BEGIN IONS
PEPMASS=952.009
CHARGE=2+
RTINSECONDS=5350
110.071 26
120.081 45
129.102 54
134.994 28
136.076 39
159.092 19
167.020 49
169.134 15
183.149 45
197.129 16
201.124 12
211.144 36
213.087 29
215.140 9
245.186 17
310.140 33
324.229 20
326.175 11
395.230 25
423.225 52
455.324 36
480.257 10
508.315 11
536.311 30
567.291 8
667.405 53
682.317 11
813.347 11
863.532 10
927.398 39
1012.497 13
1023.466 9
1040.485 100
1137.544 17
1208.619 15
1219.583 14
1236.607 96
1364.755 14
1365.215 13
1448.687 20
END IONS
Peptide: TQIHSDMNLPVPDPILL (90%)
PTMs: none | Formula: C85H139N21O26S | Monoisotopic mass: 1901.9921 Da | Explained intensity: 70% | Source protein: Proteasome activator complex subunit 3 (PSME3, P61289) | Location: 56-72 | Observed mass: 1902.003 Da
Explained peaks: immonium H = 110.071, int PV-28 = 169.134, int LP-28 = 183.149, int PV = 197.129, int LP = 211.144, b(2)-17 = 213.087, y(2) = 245.186, int PDP = 310.140, int PIL = 324.229, b(3)-17 = 326.175, int PDPI = 423.225, y(4) = 455.324, b(4) = 480.257, int PDPIL = 536.311, b(5) = 567.291, y(6) = 667.405, b(6) = 682.317, y(8) = 863.532, b(8) = 927.398, a(9) = 1012.497, b(9)-17 = 1023.466, b(9) = 1040.485, b(10) = 1137.544, a(11) = 1208.619, b(11)-17 = 1219.583, b(11) = 1236.607, b(13) = 1448.687

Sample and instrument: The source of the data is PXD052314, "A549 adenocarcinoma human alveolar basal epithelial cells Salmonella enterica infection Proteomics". The study's record names Escherichia coli and Homo sapiens. Sample conditions: strain: A549; material: cells. Which protease was used? None; the peptides were measured undigested. Recorded with HCD fragmentation (instrument: Orbitrap Exploris 480).